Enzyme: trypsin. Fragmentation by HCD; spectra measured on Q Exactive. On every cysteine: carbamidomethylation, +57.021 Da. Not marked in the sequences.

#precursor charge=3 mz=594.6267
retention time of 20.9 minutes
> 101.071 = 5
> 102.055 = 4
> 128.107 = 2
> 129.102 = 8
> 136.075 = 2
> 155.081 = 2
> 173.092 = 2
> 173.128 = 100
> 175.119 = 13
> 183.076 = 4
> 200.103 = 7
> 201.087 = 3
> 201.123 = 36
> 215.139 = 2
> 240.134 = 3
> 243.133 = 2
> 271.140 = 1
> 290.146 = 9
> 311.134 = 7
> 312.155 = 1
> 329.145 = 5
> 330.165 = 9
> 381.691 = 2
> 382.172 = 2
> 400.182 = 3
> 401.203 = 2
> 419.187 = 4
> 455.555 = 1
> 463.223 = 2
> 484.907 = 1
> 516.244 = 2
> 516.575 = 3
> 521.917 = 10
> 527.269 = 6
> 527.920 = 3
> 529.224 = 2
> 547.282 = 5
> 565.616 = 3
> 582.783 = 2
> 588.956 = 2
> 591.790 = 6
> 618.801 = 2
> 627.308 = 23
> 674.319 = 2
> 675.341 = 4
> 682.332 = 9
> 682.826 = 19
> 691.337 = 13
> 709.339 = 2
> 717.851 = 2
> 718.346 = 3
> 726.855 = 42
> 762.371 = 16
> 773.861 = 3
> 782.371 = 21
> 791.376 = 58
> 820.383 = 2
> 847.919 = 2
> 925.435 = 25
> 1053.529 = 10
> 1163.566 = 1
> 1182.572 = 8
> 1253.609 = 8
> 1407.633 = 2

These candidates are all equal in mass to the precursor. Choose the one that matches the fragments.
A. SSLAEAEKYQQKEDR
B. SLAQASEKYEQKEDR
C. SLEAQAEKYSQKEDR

SLEAQAEKYSQKEDR, choice C.

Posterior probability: 0.99
Assignments: 173.13 (a2), 791.38 (y13^2), 726.86 (y12^2), 201.12 (b2), 925.44 (y7), 627.31 (y10^2), 782.37 (y13-H2O^2), 682.83 (y11-NH3^2), 762.37 (y6), 175.12 (y1), 691.34 (y11^2), 1053.53 (y8), 682.33 (y11-H2O^2), 330.17 (b3), 290.15 (y2), 1253.61 (y10), 1182.57 (y9), 311.13 (int. EAQ-H2O), 200.10 (int. AQ), 527.27 (y8^2), 591.79 (y9^2), 547.28 (y4), 101.07 (Q immonium), 329.15 (int. EAQ), 419.19 (y3), 183.08 (int. EA-H2O), 675.34 (y5), 102.06 (E immonium), 718.35 (y12-NH3^2), 565.62 (y14^3), 400.18 (int. EAQA), 527.92 (y13^3), 201.09 (int. EA), 243.13 (int. LE), 582.78 (y9-H2O^2), 173.09 (int. EA-CO), 401.20 (b4), 215.14 (int. LE-CO), 136.08 (Y immonium), 618.80 (y10-NH3^2), 847.92 (y14^2), 717.85 (y12-H2O^2), 588.96 (precursor-NH3^3), 381.69 (y6^2), 463.22 (y7^2), 484.91 (y12^3), 271.14 (int. AQA), 312.16 (b3-H2O)